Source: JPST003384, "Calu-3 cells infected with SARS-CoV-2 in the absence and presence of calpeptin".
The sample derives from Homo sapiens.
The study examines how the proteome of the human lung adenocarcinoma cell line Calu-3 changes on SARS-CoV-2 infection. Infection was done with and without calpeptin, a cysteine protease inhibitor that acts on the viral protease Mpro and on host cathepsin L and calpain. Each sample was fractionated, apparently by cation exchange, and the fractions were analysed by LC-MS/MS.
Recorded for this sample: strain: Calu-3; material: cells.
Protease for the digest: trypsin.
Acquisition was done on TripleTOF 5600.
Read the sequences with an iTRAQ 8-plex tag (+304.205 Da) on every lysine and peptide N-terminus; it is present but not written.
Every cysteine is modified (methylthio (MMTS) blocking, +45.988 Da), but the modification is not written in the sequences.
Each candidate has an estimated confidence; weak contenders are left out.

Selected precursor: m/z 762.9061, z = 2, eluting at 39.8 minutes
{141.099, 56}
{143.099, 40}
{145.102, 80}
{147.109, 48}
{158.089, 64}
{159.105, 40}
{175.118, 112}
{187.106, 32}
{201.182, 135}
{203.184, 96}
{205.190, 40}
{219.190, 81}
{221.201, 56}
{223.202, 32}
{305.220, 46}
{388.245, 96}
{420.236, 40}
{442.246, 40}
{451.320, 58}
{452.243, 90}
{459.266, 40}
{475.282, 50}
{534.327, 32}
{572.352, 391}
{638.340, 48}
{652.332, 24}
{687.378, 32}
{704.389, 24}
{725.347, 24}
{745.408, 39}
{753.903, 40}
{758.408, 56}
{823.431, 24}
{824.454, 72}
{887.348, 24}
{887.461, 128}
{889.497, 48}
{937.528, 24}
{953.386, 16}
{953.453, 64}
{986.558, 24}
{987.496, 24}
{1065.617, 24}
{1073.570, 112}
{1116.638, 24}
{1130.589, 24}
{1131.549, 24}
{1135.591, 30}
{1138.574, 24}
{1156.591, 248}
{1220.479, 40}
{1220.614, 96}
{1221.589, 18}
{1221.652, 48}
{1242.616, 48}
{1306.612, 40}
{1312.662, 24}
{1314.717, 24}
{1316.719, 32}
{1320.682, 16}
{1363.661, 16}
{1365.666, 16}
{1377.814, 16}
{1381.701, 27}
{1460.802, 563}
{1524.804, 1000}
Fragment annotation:
- 175.12: y1 +R
- 459.27: y4 +NGL
- 572.35: y5 +I
- 687.38: y6 +D
- 758.41: y7 +A
- 887.46: y8 +E
- 1073.57: y10 +SV
- 452.24: b1 +M(ox)
- 638.34: b3 +SV
- 953.45: b6 +EAD
- 442.25: y4-NH3
- 475.28: b2-CH4SO
- 753.90: prec-H2O++
- 1524.80: prec
First choice: M(ox)SVEADINGLR
Certainty: 0.99
PTMs: oxidation on M1
Intensity explained: 44%
Backbone bonds with an ion: 7 of 10
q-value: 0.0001
Residues whose order the peaks leave open: S2-V3, N8-L10